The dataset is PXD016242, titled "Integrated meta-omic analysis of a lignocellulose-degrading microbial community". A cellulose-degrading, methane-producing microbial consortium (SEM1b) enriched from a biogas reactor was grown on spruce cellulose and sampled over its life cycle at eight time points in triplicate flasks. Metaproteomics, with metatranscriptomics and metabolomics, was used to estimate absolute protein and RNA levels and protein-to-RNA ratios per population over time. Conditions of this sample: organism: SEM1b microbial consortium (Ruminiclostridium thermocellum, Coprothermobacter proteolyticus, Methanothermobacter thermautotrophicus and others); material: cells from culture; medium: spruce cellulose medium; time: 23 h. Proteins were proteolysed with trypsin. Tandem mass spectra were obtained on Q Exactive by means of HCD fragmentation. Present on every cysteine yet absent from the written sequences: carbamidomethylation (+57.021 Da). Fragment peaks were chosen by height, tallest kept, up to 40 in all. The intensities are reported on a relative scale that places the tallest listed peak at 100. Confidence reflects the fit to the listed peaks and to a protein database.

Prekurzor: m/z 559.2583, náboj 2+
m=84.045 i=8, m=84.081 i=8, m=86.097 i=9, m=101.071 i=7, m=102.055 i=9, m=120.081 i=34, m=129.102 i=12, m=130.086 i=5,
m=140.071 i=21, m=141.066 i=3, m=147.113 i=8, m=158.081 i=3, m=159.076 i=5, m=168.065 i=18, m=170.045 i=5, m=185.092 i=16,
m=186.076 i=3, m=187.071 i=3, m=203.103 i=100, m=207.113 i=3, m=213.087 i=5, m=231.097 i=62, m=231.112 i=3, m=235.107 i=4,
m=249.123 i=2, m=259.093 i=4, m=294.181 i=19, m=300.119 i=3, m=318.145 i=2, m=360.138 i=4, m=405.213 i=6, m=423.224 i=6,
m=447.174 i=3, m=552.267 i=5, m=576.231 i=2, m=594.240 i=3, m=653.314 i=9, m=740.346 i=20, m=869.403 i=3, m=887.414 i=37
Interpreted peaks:
147.113 → y1
294.181 → y2
423.224 → y3
552.267 → y4
653.314 → y5
740.346 → y6
887.414 → y7
231.097 → b2
129.102 → y1-H2O
130.086 → y1-NH3
405.213 → y3-H2O
869.403 → y7-H2O
213.087 → b2-H2O
203.103 → a2
207.113 → int(FS-CO)
235.107 → int(FS)
259.093 → int(EE)
360.138 → int(TEE)
447.174 → int(STEE)
84.045 → Imm-E-H2O
84.081 → Imm-K-NH3
102.055 → Imm-E
120.081 → Imm-F
Top hit: TEFSTEEFK (0.99)
Molecular formula: C50H72N10O19; Bond coverage: 7 of 8; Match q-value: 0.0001; Protein's organism: Coprothermobacter proteolyticus; Neutral mass: 1116.502 Da; Order not shown by the fragments: T1-E2